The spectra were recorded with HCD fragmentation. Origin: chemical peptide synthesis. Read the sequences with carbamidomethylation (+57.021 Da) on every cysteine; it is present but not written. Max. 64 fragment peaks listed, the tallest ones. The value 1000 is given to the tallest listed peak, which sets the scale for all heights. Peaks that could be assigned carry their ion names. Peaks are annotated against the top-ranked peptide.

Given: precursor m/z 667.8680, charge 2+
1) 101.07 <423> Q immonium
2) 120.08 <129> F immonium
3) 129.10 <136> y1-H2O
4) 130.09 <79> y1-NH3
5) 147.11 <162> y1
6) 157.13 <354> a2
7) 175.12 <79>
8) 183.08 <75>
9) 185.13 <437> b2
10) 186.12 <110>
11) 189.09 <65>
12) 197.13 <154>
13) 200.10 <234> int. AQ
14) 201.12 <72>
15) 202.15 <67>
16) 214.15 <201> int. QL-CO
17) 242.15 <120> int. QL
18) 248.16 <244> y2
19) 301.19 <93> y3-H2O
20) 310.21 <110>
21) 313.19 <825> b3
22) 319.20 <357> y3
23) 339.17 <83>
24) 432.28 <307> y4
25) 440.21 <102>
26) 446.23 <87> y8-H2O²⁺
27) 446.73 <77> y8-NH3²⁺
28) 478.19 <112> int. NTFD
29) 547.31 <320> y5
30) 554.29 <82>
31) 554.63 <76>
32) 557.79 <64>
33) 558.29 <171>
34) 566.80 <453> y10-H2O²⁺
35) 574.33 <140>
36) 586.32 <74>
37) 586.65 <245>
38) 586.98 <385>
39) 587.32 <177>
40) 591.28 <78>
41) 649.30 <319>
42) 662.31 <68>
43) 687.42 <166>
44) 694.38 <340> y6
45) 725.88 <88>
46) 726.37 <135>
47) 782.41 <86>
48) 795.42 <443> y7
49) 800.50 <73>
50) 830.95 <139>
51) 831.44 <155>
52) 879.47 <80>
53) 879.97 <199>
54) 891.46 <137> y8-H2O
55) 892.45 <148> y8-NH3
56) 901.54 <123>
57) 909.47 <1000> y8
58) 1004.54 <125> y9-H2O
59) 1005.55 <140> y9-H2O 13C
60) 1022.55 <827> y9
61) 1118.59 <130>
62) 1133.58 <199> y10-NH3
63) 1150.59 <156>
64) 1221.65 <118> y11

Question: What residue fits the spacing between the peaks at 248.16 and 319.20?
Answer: The difference is 71.04, which corresponds to alanine (A), residue mass 71.04.

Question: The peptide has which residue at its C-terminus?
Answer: K (lysine).

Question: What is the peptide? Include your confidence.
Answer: LAQLNTFDIATK
P(correct): 99%

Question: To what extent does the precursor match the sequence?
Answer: Since the calculated m/z is 667.8694, the error works out to -2.0 ppm.